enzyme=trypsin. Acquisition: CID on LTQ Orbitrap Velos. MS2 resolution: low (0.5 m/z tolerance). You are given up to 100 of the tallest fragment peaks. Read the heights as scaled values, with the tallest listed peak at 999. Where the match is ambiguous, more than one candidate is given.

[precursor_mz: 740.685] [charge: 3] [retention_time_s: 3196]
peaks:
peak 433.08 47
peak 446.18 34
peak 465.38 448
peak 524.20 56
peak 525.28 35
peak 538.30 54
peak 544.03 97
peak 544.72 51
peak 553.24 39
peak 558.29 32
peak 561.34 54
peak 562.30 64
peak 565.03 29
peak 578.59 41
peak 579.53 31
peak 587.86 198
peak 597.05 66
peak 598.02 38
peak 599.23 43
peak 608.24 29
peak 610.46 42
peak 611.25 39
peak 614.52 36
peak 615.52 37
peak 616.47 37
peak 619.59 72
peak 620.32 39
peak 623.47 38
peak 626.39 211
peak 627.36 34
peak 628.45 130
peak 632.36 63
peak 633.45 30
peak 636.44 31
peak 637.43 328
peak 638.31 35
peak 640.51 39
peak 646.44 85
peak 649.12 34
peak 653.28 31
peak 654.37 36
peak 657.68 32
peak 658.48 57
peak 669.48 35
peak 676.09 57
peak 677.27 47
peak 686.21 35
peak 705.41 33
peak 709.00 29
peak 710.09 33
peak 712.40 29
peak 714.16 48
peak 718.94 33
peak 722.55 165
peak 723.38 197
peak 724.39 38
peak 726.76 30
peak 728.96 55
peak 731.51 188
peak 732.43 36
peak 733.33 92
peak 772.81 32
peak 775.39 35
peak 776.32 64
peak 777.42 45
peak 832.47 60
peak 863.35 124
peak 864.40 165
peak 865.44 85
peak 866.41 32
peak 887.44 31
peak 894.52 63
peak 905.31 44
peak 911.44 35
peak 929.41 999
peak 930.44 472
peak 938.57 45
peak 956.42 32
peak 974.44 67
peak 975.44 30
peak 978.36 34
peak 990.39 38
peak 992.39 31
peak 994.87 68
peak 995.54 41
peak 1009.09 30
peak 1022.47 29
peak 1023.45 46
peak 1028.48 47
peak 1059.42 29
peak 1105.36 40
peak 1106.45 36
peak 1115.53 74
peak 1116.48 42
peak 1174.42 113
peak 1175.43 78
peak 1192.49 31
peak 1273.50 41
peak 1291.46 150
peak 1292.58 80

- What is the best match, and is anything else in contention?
  GM(ox)EVENTGASISVPVGDDTLGR, probability 0.99

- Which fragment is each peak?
  433.08	b4
446.18	y4
465.38	y9 2+
561.34	y5
562.30	b5
587.86	b12-H2O 2+
637.43	b13-H2O 2+
646.44	b13 2+
722.55	y15 2+
733.33	y7
832.47	y8
905.31	b9
929.41	y9
930.44	y9 13C
992.39	b10
1028.48	y10
1105.36	b11
1115.53	y11
1116.48	y11 13C
1174.42	b12-H2O
1175.43	b12-H2O 13C
1192.49	b12
1291.46	b13
1292.58	b13 13C

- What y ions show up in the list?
  y4, y5, y7, y8, y9, y10, y11 and y15.

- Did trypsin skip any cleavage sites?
  No missed sites.

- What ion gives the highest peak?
  Ion y9 is the peak at m/z 929.41: the last 9 residues (PVGDDTLGR), charge 1+.